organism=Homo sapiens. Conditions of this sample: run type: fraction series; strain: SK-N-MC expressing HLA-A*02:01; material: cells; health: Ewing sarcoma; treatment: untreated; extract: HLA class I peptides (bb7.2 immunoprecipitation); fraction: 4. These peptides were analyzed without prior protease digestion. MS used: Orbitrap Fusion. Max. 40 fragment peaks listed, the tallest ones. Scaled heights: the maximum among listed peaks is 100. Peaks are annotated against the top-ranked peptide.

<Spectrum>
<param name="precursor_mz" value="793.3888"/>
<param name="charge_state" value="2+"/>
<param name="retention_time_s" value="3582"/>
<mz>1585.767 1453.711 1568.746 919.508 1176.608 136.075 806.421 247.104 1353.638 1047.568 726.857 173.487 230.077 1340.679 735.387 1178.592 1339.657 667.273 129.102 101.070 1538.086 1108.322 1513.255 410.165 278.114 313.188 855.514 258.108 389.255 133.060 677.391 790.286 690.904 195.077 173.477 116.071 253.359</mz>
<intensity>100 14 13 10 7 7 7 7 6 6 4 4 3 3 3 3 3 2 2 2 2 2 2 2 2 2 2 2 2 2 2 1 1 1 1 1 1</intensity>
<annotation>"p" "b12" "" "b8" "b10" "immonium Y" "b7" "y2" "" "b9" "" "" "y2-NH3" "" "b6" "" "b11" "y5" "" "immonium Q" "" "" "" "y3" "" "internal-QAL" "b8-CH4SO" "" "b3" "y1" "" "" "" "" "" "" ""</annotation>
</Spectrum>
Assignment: KLFM[Oxidation]AQALQEYNN
Confidence: confident
Lower-ranked matches: none close
Modifications: oxidation on M4
Molecular formula: C70H108N18O22S
Matched intensity: 77%
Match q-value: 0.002
Source protein: Eukaryotic translation initiation factor 3 subunit H (EIF3H, O15372)
Species: Homo sapiens
Order taken from the database: K1-F3, M4-Q6